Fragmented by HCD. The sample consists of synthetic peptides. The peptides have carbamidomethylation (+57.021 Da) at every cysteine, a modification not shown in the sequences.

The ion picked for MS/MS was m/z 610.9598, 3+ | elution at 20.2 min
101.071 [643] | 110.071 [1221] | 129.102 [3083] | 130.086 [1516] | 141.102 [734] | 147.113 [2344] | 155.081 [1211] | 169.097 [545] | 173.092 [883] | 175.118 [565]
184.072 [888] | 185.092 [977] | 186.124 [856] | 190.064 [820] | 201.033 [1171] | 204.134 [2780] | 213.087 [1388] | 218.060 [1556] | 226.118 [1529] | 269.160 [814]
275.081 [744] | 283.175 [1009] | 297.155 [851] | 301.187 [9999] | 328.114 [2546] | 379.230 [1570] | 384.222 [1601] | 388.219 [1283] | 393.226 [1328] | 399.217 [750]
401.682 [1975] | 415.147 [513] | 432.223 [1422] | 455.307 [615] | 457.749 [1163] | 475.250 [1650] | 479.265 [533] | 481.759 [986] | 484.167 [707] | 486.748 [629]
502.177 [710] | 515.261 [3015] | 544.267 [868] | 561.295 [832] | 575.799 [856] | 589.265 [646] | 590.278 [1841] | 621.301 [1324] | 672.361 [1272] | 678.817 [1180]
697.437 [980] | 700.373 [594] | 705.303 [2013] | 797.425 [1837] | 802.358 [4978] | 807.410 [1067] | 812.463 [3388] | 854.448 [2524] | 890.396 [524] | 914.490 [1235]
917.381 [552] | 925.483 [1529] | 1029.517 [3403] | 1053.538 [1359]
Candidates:
1) GCGLRKLEDPDDSSPGK (0.99)
Modifications: only the fixed ones
Formula: C74H123N23O29S
Precursor error: -0.1 ppm
Bonds covered: 14 of 16
Precursor neutral mass: 1829.858 Da
Order taken from the database: G1-C2, L4-R5
Matched peaks:
147.11 y1
204.13 y2
301.19 y3
388.22 y4
475.25 y5
590.28 y6
705.30 y7
802.36 y8
401.68 y8 2+
917.38 y9
807.41 y15 2+
218.06 b2
275.08 b3
544.27 b5
672.36 b6
393.23 b7 2+
914.49 b8
457.75 b8 2+
1029.52 b9
515.26 b9 2+
621.30 b11 2+
678.82 b12 2+
129.10 y1-H2O
130.09 y1-NH3
186.12 y2-H2O
283.18 y3-H2O
384.22 b7-H2O 2+
190.06 a2
155.08 internal PG
185.09 internal SP
213.09 internal DP
328.11 internal DPD
415.15 internal PDDS
455.31 internal GLRK
502.18 internal PDDSS